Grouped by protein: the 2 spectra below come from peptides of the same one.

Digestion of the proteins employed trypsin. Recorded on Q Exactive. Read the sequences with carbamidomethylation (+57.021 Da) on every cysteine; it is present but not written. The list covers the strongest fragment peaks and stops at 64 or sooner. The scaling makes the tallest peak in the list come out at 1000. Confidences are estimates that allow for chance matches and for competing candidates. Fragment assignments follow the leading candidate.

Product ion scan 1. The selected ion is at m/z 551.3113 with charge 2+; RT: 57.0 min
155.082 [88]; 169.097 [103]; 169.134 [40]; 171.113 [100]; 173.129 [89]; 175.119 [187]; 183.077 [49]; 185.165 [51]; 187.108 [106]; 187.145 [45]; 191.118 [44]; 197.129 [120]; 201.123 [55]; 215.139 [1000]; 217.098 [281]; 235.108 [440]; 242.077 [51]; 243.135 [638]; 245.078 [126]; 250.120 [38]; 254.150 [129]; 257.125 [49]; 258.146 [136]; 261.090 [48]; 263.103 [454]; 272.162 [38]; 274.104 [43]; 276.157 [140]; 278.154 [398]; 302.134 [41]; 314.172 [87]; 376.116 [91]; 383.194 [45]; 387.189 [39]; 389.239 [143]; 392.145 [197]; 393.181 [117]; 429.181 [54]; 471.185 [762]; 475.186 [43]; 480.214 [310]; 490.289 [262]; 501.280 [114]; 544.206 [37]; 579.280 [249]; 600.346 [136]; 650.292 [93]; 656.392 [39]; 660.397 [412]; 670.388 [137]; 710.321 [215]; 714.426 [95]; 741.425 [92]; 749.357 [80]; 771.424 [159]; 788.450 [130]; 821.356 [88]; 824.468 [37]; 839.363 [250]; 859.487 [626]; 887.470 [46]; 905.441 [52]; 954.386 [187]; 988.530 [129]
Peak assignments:
- 276.157: y2
- 389.239: y3
- 490.289: y4
- 660.397: y6
- 788.450: y7
- 859.487: y8
- 988.530: y9
- 243.135: b2
- 314.172: b3
- 258.146: y2-H2O
- 771.424: y7-NH3
- 215.139: a2
- 254.150: internal GLT-H2O
- 257.125: internal AQG
- 272.162: internal GLT
ID: LEAQGLTLEK (high)
Probably co-isolated: FDEMVSDMK, 2+, precursor 551.23. Ions: b2 263.103, y2 278.154, b3 392.145, y3 393.181, y4 480.214, y5 579.280, y6 710.321, y7 839.363, y8 954.386

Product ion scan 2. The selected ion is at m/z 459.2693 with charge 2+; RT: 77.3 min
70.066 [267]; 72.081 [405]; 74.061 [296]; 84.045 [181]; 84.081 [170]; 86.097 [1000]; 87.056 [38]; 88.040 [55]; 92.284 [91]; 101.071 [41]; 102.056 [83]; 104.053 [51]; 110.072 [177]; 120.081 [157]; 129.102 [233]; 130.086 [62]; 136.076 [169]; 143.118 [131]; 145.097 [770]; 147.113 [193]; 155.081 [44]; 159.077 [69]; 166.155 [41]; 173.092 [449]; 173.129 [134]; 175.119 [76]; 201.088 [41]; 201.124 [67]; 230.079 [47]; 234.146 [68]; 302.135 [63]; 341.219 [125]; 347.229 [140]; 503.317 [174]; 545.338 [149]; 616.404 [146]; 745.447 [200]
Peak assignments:
- 147.113: y1
- 234.146: y2
- 347.229: y3
- 503.317: y5
- 616.404: y6
- 745.447: y7
- 173.092: b2
- 302.135: b3
- 129.102: y1-H2O
- 130.086: y1-NH3
- 155.081: b2-H2O
- 74.061: a1
- 145.097: a2
- 173.129: internal LS-CO
- 201.088: internal AE
- 201.124: internal LS
- 72.081: Imm-V
- 84.045: Imm-E-H2O
- 84.081: Imm-K-NH3
- 86.097: Imm-L/I
- 102.056: Imm-E
ID: TAELGVLSK (high)

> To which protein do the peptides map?
Uncharacterized protein (THAPSDRAFT_1953, B8BSE1, Thalassiosira pseudonana).

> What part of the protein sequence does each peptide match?
TAELGVLSK (110-118), LEAQGLTLEK (119-128).

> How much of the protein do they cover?
8% (19 of 237 residues).